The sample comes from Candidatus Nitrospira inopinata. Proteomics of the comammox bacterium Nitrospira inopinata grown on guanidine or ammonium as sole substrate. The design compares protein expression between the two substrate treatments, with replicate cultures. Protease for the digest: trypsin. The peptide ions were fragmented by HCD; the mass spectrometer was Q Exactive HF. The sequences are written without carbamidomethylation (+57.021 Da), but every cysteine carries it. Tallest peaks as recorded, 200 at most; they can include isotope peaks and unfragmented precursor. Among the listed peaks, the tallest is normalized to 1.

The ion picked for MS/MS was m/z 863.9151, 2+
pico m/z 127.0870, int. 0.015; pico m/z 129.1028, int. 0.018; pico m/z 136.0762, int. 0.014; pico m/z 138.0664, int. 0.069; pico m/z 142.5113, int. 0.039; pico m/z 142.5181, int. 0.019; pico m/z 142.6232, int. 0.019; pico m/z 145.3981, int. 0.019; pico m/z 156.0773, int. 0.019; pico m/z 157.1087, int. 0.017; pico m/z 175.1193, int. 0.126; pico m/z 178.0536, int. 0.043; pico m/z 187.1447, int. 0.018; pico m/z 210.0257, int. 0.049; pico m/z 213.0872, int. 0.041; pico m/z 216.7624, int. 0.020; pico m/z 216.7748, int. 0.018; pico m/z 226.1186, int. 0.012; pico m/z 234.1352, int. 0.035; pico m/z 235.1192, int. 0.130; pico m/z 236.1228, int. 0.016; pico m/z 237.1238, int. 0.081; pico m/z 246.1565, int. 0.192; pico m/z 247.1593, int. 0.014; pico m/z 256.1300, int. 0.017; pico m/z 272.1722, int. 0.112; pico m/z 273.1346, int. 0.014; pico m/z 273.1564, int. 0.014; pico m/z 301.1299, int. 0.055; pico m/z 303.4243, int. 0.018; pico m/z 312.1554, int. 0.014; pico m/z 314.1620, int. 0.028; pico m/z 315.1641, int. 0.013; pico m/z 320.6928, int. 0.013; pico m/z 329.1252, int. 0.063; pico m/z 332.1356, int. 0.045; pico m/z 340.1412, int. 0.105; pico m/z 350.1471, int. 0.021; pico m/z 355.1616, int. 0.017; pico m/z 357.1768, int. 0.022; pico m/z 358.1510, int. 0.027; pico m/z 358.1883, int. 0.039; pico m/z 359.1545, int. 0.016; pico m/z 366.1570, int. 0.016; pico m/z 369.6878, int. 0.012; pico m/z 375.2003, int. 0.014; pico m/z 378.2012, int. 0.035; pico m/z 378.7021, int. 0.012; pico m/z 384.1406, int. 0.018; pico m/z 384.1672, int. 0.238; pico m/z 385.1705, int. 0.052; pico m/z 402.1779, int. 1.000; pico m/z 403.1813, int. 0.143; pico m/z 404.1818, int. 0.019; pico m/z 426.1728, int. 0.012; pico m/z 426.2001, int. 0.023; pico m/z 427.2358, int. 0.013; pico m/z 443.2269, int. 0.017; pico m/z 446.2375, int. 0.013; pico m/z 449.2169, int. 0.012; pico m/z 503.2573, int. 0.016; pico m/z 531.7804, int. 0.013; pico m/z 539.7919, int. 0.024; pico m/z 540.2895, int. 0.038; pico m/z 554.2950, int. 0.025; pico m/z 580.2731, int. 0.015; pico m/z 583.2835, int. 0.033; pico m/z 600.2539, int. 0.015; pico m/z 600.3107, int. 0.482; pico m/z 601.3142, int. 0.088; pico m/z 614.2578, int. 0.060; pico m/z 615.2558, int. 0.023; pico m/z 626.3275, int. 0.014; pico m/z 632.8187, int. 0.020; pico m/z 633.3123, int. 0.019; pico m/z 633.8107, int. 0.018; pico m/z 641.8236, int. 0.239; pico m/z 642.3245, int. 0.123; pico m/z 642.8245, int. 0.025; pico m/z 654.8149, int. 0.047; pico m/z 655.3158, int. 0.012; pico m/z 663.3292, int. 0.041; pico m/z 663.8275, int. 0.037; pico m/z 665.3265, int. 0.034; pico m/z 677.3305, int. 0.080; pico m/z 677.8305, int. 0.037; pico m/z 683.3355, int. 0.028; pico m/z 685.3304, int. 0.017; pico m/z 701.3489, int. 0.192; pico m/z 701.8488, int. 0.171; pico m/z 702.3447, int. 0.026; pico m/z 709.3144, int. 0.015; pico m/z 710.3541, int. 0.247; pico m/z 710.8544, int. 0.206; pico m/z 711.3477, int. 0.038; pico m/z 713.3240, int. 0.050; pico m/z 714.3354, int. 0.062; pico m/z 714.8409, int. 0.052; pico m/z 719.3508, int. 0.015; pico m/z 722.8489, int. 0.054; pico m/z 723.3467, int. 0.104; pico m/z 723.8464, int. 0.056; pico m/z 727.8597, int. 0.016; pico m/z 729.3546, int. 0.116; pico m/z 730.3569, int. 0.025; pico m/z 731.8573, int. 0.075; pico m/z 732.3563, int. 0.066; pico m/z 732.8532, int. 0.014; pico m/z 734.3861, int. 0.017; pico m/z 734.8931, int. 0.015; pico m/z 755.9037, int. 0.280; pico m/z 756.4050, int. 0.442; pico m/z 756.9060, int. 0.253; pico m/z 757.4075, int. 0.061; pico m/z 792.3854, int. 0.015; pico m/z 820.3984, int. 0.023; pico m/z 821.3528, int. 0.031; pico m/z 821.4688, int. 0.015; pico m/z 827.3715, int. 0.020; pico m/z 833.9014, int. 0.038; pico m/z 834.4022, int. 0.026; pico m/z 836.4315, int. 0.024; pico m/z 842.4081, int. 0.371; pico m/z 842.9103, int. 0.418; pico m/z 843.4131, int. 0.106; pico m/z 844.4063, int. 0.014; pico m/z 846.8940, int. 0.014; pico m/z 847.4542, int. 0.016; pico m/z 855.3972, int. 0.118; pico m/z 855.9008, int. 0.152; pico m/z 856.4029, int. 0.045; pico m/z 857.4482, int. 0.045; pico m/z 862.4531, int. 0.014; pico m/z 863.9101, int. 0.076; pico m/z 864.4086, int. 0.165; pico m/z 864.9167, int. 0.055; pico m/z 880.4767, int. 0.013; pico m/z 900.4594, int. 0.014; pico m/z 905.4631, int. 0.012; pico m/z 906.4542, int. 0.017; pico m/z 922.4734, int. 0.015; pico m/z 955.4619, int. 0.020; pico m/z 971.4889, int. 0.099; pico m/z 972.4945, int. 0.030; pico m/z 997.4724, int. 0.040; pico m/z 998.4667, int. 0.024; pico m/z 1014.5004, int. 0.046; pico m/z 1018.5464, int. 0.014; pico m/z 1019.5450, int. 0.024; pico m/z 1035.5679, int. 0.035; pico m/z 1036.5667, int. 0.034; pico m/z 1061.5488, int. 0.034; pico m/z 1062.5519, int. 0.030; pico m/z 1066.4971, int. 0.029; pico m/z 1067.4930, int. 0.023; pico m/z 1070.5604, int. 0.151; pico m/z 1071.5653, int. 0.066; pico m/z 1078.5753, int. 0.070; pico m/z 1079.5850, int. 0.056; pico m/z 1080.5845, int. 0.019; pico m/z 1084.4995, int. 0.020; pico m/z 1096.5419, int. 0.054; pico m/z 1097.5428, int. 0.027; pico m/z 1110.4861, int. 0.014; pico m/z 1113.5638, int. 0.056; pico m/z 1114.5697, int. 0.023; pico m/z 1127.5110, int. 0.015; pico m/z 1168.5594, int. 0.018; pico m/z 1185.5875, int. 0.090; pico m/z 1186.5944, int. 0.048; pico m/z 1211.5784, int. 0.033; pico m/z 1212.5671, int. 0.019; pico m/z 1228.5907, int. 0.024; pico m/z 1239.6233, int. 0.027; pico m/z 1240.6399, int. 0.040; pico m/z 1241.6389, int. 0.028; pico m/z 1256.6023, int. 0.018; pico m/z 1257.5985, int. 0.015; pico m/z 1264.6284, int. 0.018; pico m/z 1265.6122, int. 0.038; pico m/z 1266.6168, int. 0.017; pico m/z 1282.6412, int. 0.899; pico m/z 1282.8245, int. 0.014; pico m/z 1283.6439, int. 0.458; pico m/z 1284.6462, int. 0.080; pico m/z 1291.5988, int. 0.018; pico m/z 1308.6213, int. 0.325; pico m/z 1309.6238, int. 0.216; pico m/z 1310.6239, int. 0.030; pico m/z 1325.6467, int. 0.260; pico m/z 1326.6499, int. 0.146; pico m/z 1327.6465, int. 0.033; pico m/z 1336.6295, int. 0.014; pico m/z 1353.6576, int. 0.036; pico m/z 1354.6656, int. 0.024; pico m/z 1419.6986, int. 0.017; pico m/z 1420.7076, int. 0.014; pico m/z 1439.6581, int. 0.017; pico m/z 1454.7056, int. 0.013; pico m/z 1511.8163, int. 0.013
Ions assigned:
- 175.1193: y1
- 246.1565: y2
- 375.2003: y3
- 446.2375: y4
- 503.2573: y5
- 600.3107: y6
- 729.3546: y7
- 900.4594: y8
- 1014.5004: y9
- 1113.5638: y10
- 1228.5907: y11
- 1325.6467: y12
- 663.3292: y12²⁺
- 731.8573: y13²⁺
- 402.1779: b3
- 614.2578: b5
- 713.3240: b6
- 827.3715: b7
- 1127.5110: b9
- 157.1087: y1-H2O
- 583.2835: y6-NH3
- 997.4724: y9-NH3
- 1096.5419: y10-NH3
- 1211.5784: y11-NH3
- 1308.6213: y12-NH3
- 654.8149: y12-NH3²⁺
- 722.8489: y13-H2O²⁺
- 723.3467: y13-NH3²⁺
- 384.1672: b3-H2O
- 1110.4861: b9-NH3
- 237.1238: a2
- 685.3304: a6
- 855.3972: precursor-NH3²⁺
- 863.9101: precursor²⁺
- 226.1186: PGA internal
- 312.1554: PDV internal
- 350.1471: HPD internal
- 355.1616: EPGA internal
- 426.2001: PDVN internal
- 449.2169: HPDV internal
- 136.0762: immonium Y
- 247.1593: y2 isotope
- 385.1705: b3-H2O isotope
- 403.1813: b3 isotope
- 404.1818: b3 2nd isotope
- 601.3142: y6 isotope
- 615.2558: b5 isotope
- 655.3158: y12-NH3²⁺ isotope
- 663.8275: y12²⁺ isotope
- 723.8464: y13-NH3²⁺ isotope
- 730.3569: y7 isotope
- 732.3563: y13²⁺ isotope
- 732.8532: y13²⁺ 2nd isotope
- 855.9008: precursor-NH3²⁺ isotope
- 856.4029: precursor-NH3²⁺ 2nd isotope
- 1097.5428: y10-NH3 isotope
- 1114.5697: y10 isotope
- 1309.6238: y12-NH3 isotope
- 1310.6239: y12-NH3 2nd isotope
- 1326.6499: y12 isotope
- 1327.6465: y12 2nd isotope
Match: TYHPDVNK[Carbamyl]EPGAEAR
Conf.: 75%